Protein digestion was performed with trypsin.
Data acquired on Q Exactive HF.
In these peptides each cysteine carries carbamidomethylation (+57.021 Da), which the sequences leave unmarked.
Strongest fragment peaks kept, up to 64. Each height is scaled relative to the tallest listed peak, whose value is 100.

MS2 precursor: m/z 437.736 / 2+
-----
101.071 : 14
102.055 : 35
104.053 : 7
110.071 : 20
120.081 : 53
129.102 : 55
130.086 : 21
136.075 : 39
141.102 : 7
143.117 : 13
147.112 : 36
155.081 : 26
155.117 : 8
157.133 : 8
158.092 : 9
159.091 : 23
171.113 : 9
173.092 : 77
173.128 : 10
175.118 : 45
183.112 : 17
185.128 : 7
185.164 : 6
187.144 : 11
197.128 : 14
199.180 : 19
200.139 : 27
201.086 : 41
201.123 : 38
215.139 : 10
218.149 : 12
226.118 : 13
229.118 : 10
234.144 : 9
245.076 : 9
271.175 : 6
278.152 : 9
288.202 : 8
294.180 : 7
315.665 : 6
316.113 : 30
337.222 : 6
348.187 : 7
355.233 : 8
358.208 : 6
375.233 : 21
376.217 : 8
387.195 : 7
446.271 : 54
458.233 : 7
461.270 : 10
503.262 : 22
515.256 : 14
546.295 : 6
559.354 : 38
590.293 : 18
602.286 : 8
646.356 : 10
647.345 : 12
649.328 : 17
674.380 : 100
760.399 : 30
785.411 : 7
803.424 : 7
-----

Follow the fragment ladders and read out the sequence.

Precursor m/z 437.736, charge 2+, neutral mass 873.457 Da.

The y ladder begins at 19.018 (water plus a proton) and is read from the C-terminus:
y1 175.118: +156.100 = R
y2 288.202: +113.084 = L/I
y3 375.233: +87.031 = S
y4 446.271: +71.038 = A
y5 559.354: +113.083 = L/I
y6 674.380: +115.026 = D
y7 803.424: +129.044 = E
Interval from the last y ion to the full peptide (MH+): 71.04 = A

Reading from the N-terminal end, the b series starts at a proton (1.007):
b2 201.086: +200.079 = a gap that could be A + E
b3 316.113: +115.027 = D

The matched sequence, AEDLASLR, has a theoretical mass of 873.456 Da. These steps cannot tell L from I.

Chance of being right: 99%
Ions assigned: {"175.12": "y1", "288.20": "y2", "375.23": "y3", "446.27": "y4", "559.35": "y5", "674.38": "y6", "803.42": "y7", "201.09": "b2", "316.11": "b3", "158.09": "y1-NH3", "271.18": "y2-NH3", "358.21": "y3-NH3", "785.41": "y7-H2O", "173.09": "a2", "102.06": "imm E"}